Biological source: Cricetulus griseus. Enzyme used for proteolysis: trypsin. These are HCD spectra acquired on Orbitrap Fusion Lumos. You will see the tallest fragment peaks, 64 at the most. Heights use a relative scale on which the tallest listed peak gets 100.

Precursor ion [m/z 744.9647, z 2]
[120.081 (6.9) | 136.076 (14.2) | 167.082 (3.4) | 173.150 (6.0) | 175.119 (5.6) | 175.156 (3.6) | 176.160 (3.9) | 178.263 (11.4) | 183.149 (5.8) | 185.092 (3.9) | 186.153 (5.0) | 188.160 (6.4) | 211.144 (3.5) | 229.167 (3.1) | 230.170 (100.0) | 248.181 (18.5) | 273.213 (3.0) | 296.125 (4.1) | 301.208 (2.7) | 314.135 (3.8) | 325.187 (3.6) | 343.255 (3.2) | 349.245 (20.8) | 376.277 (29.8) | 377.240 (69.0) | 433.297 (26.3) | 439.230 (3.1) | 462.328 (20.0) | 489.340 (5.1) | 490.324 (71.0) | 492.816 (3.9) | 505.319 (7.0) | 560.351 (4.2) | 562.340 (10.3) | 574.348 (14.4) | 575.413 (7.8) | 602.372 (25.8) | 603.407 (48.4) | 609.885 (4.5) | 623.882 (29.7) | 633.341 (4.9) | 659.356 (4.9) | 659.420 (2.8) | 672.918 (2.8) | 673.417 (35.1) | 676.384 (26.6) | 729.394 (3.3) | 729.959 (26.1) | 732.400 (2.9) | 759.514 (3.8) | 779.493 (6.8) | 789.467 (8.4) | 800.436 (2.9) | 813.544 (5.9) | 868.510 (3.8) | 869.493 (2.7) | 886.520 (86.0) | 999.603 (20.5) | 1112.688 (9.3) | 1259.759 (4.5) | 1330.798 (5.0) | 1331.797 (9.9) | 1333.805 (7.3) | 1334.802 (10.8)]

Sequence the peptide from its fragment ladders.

Precursor m/z 744.9647, charge 2+, neutral mass 1487.915 Da.

y series, reading in from the C-terminus, initial value water plus a proton (19.018):
y1 376.277: +357.259 = K(+229.16)
y2 433.297: +57.020 = G
y3 562.340: +129.043 = E
y4 676.384: +114.044 = N
y5 789.467: +113.083 = L/I
y6 886.520: +97.053 = P
y7 999.603: +113.083 = L/I
y8 1112.688: +113.085 = L/I
From the last y ion up to MH+: 376.23 = F with the terminal +229.16

b ions, from the N-terminus, starting at a proton (1.007):
b1 377.240: +376.233 = F with the terminal +229.16
b2 490.324: +113.084 = L/I
b3 603.407: +113.083 = L/I
b5 813.544: +210.137 = a gap (could be L/I + P, in either order)

Peptide matched to the spectrum: (tmt)-FILPINEGK(tmt), computed mass 1487.912 Da. The masses do not tell L from I, so that choice is not read from the ladders.

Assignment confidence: firm
Identified fragments:
- y1+, 376.277
- y2+, 433.297
- y3+, 562.340
- y4+, 676.384
- y5+, 789.467
- y6+, 886.520
- y7+, 999.603
- y8+, 1112.688
- b1+, 377.240
- b2+, 490.324
- b3+, 603.407
- b5+, 813.544
- y4-NH3+, 659.356
- y6-H2O+, 868.510
- y6-NH3+, 869.493
- a1+, 349.245
- a2+, 462.328
- a3+, 575.413
- internal-LP-CO, 183.149
- internal-LP, 211.144
- internal-PIN, 325.187
- imm F, 120.081
- cleaved tag, 230.170